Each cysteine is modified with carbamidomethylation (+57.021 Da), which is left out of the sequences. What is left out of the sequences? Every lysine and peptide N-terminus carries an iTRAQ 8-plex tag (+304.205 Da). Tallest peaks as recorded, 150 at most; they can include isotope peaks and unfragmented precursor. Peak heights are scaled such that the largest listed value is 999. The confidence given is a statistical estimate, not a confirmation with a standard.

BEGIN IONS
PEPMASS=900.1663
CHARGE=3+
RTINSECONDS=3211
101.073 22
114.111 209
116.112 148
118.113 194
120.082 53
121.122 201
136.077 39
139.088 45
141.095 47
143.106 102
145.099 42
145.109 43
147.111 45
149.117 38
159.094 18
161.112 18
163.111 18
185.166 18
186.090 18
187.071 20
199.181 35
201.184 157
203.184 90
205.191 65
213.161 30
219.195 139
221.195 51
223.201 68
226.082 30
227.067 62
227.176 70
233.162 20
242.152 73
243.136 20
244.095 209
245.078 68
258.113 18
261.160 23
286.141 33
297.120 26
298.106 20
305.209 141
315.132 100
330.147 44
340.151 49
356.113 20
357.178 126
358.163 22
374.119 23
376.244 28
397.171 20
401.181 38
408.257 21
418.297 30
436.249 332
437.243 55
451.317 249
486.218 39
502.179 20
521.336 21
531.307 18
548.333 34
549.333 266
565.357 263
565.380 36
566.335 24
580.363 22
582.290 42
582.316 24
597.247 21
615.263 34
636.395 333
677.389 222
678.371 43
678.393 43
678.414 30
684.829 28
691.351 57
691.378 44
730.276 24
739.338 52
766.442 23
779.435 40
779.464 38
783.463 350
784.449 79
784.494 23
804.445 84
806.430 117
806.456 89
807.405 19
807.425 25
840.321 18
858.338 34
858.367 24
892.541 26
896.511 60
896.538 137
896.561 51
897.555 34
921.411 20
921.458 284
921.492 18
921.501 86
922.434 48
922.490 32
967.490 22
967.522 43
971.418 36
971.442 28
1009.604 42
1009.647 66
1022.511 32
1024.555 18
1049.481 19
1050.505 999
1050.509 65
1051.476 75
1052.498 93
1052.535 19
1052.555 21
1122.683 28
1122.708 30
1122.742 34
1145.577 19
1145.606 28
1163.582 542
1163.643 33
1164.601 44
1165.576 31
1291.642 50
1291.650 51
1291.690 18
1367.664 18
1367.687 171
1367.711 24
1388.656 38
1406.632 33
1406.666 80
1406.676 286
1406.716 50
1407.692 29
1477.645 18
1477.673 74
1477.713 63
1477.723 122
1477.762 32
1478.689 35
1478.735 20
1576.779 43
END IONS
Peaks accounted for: y1 +K (451.32); y2 +N (565.36); y3 +A (636.40); y4 +F (783.46); y5 +L (896.56); y6 +L (1009.65); y7 +L (1122.71); b1 +M (436.25); b2 +L (549.33); b3 +Q (677.39); b4 +E (806.43); b5 +D (921.46); b6 +E (1050.51); b7 +L (1163.58); b8 +Q (1291.65); b9 +D (1406.68); b10 +A (1477.71); b11 +V (1576.78); y2-NH3 (548.33); y4-NH3 (766.44); b7-H2O (1145.58); b9-H2O (1388.66); a1 (408.26); a2 (521.34); a6 (1022.51); internal-DAV (286.14); internal-LQD (357.18); internal-EDE (374.12); internal-LQED (486.22); internal-QEDE (502.18); intact tag (305.21); reporter ion (114.11); reporter ion (116.11); reporter ion (118.11); reporter ion (121.12); b3 isotope (678.39); b9 isotope (1407.69)
Proposed peptide: MLQEDELQDAVLLLFANK
Certainty: near certain, 99%
Chemical formula: C107[13C]14H200N28[15N]2O36S; Calculated mass: 2697.4873 Da; Precursor mass error: -3.8 ppm; Share of listed intensity explained: 45%; Backbone bonds with an ion: 17 of 17; Precursor neutral mass: 2697.477 Da

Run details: Taxonomy: Felis catus. Experimental condition: time: 7 days post-infection. The protease used was trypsin. Instrument used: TripleTOF 5600.